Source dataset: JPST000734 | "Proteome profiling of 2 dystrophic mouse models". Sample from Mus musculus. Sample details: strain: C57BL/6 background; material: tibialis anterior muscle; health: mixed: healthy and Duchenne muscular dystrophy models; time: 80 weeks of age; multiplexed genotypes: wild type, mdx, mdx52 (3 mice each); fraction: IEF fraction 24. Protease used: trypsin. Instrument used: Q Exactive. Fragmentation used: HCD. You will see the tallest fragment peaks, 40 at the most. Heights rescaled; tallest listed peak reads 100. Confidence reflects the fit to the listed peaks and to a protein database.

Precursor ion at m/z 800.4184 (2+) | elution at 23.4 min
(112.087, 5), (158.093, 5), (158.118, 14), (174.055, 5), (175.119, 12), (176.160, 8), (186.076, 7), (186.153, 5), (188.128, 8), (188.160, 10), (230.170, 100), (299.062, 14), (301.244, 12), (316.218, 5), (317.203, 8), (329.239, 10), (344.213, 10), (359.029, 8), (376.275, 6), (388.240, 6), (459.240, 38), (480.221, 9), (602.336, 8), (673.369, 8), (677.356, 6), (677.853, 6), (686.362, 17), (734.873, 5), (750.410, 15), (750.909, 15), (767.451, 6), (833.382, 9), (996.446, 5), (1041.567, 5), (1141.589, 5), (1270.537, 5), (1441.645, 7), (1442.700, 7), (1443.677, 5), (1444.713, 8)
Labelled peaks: 376.275 y1, 767.451 y3, 1141.589 y7, 344.213 b1, 459.240 b2, 833.382 b6, 996.446 b7, 316.218 a1, 230.170 tag ion
Match: [TMT6plex]-NDTSGEYK[Succinyl]K[TMT6plex], probability 0.90
Modified residues: a TMT 6/10/11-plex tag on the N-terminus, succinylation on K8 and a TMT 6/10/11-plex tag on K9
Molecular formula: C63[13C]8H112N14[15N]2O25
Monoisotopic mass: 1598.8194 Da
Precursor error: +1.8 ppm
Matched intensity: 41%
Backbone bonds with an ion: 5 of 8
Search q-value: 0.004
Observed mass: 1598.822 Da
Stretches of unproven order: T3-E6